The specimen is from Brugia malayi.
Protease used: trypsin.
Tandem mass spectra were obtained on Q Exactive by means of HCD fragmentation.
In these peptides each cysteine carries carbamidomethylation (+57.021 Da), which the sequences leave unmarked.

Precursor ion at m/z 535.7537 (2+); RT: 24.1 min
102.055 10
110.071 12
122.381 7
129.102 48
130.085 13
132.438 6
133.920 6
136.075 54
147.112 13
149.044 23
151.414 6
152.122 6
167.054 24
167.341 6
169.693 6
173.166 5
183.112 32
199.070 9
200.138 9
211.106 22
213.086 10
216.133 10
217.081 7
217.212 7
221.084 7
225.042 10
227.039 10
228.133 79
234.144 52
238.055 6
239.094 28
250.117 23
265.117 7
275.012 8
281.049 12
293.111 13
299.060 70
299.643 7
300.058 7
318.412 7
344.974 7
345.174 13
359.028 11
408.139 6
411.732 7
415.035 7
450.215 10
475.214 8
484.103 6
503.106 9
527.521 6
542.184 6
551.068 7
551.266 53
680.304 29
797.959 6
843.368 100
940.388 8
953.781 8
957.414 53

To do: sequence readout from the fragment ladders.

The precursor sits at m/z 535.7537 with charge 2+, so the neutral mass is 1069.493 Da.

y-ion series, C-terminus onward, starting at 19.018 (water plus a proton):
y1 147.112: +128.094 = K
y2 234.144: +87.032 = S
y4 450.215: +216.071 = a gap, perhaps D + T, or E + S
y5 551.266: +101.051 = T
y6 680.304: +129.038 = E
y7 843.368: +163.064 = Y
y8 957.414: +114.046 = N
Remaining mass between the last y ion and MH+: 113.09 = L/I

Sequence with mass gaps: LNYET<216.071>SK. L = Leu or Ile.

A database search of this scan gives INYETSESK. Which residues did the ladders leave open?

216.071: SE, 216.075 by calculation
Peptide mass: 1069.493 Da (calculated).

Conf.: confident
Interpreted peaks:
102.055	imm E
129.102	y1-18
130.085	y1-17
136.075	imm Y
147.112	y1
199.070	internal SE-18
200.138	a2
211.106	b2-17
216.133	y2-18
217.081	internal SE
228.133	b2
234.144	y2
265.117	internal YE-28
293.111	internal YE
345.174	y3-18
450.215	y4
551.266	y5
680.304	y6
843.368	y7
940.388	y8-17
957.414	y8